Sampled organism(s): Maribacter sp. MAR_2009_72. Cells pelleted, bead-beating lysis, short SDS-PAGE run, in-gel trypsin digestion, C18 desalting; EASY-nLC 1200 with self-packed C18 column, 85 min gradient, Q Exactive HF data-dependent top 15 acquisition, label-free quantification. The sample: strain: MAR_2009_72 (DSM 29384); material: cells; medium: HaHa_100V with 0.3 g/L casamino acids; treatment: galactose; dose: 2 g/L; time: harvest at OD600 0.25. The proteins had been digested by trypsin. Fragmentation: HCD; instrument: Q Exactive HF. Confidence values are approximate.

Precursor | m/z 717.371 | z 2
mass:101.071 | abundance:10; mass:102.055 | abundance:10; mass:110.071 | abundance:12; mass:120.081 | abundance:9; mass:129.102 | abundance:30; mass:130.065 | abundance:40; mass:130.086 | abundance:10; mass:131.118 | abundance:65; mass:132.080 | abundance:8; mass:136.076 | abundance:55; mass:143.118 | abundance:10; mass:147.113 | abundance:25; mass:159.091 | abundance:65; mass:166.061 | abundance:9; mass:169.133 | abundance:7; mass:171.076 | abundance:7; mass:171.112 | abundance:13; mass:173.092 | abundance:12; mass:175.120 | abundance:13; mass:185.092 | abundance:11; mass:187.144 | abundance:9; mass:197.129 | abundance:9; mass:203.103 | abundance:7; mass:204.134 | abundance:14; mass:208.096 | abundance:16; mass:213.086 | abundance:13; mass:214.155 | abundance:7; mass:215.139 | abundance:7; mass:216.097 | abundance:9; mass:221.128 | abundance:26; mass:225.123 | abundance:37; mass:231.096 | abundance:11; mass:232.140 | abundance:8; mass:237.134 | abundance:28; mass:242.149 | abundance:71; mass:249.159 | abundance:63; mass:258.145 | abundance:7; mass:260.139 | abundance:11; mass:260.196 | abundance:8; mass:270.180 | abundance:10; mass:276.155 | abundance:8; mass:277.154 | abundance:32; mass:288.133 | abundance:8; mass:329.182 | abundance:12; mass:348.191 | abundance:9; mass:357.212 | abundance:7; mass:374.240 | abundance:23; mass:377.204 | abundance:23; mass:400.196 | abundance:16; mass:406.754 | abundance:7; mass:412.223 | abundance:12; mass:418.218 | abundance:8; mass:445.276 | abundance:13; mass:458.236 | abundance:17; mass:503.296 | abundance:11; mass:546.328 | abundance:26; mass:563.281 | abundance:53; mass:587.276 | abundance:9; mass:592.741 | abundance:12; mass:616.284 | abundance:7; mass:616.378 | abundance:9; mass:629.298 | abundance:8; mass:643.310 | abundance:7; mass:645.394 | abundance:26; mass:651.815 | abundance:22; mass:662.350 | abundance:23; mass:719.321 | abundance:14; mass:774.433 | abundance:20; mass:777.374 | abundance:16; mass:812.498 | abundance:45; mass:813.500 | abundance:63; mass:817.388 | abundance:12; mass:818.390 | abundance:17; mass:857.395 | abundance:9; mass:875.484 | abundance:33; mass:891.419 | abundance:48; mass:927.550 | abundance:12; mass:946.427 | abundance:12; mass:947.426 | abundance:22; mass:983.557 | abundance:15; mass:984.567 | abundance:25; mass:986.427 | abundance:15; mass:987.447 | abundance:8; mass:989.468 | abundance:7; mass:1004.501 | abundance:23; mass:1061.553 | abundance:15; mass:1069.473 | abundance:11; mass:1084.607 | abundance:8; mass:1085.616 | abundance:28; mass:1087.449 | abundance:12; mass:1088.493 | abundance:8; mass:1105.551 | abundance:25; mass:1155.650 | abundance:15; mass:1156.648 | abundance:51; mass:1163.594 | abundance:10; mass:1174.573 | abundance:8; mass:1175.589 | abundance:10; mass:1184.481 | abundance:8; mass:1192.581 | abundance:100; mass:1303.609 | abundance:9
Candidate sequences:
  IQSTINDVWTEK | probable
Mods: none | Chemical formula: C63H100N16O22 | Explained intensity: 33% | Backbone bonds with an ion: 10 of 11 | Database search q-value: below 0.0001
Fragment matches: {"y10": 1192.581, "b2": 242.149, "immonium W": 159.091, "y4": 563.281, "y7": 891.419, "b2-17": 225.123, "y1-18": 129.102, "y9": 1105.551, "y1": 147.113, "y3": 377.204, "y8": 1004.501, "y5": 662.350, "y11-18^2+": 651.815, "y6": 777.374, "b3": 329.182, "y1-17": 130.086, "immonium Q": 101.071, "immonium E": 102.055, "y11-17": 1303.609, "y2": 276.155, "y10-18": 1174.573, "a2": 214.155, "y2-18": 258.145}
Another precursor seems to contribute: VGDTLEVMEPEGR [z=2] - y1 175.120, y2 232.140, y4 458.236, y5 587.276, y7 817.388, y8 946.427